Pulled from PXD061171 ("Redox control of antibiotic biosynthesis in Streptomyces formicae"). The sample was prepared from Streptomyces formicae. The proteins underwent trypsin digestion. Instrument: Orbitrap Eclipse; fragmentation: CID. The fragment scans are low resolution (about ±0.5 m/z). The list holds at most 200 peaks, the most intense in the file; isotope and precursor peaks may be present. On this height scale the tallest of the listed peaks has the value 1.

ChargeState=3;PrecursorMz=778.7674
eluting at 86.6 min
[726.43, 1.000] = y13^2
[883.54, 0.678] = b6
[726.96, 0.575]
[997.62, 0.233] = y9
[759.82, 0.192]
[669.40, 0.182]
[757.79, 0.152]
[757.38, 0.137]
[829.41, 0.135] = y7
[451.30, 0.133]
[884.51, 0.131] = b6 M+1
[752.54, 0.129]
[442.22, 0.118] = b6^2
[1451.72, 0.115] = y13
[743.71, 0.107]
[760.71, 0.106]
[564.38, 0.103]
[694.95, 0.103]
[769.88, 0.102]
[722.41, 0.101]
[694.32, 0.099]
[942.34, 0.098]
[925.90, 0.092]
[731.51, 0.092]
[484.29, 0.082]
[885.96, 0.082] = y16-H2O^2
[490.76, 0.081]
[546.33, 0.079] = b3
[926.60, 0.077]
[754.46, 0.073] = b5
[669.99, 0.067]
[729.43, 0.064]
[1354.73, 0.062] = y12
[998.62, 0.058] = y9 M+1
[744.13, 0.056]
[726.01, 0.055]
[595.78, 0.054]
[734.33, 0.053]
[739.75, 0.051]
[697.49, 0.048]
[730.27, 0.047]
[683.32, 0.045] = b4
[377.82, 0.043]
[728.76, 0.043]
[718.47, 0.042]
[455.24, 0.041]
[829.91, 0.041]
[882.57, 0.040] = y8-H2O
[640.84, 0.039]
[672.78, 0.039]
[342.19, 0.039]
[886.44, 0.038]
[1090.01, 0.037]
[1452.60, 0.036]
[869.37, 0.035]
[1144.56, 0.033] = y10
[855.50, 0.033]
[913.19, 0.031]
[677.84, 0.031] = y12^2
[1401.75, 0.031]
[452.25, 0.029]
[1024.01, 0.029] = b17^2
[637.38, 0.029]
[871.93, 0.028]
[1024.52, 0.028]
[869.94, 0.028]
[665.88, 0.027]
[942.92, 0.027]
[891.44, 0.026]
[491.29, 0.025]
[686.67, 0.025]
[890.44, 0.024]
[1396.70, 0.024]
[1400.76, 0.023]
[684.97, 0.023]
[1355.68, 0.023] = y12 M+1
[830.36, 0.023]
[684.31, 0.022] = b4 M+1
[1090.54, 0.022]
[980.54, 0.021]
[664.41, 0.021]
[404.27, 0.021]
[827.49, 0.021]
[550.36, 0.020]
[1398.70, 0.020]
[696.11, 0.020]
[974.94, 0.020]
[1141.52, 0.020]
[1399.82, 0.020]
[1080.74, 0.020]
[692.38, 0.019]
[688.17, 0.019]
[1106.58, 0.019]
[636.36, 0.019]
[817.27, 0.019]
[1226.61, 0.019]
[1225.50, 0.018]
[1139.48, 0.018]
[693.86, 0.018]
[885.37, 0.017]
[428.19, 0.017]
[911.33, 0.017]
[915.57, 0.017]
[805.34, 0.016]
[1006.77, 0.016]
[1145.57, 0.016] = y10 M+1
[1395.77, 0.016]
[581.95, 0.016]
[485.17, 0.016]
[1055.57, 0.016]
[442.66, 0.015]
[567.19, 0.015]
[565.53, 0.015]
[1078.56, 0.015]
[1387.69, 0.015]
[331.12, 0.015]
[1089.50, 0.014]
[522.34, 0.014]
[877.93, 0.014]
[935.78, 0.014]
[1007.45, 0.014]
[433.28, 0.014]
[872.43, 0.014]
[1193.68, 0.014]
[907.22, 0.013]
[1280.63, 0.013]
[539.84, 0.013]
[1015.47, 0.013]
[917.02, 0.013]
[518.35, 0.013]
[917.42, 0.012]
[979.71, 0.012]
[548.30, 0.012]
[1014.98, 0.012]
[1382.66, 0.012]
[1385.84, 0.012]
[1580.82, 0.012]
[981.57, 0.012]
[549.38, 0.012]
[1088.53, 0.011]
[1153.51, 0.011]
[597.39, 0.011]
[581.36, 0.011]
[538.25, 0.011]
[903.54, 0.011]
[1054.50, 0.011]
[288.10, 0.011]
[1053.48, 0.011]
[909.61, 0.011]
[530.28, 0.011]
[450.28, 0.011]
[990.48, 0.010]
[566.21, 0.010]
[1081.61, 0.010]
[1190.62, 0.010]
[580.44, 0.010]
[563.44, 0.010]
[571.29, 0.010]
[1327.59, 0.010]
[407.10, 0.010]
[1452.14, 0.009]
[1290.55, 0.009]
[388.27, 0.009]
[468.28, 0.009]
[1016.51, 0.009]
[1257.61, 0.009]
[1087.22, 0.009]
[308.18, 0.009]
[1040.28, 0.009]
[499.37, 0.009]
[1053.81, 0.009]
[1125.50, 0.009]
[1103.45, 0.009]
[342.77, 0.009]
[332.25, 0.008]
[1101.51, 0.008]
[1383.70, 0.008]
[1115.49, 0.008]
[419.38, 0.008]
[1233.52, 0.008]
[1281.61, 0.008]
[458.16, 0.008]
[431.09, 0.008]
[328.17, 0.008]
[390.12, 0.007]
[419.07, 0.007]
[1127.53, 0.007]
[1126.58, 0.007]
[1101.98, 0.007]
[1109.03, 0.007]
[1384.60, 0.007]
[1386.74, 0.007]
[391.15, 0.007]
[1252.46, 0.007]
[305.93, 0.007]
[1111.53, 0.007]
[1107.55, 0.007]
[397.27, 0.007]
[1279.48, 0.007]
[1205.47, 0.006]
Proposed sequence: (tmtpro)-AGLHAEPPLM(ox)PAAVEELLR
Posterior probability: 99%
Alternative assignments: -
Modifications: a TMTpro tag on the N-terminus and oxidation on M10
Molecular formula: C98[13C]7H173N25[15N]2O30S
Calculated monoisotopic mass: 2333.2738 Da
Error: +2.8 ppm
Explained intensity: 35%
Bonds covered: 9 of 18
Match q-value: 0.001
Neutral mass: 2333.280 Da
Order not fixed by the main ion series: A1-L3, P8-L9, P11-A12, A13-L17, L18-R19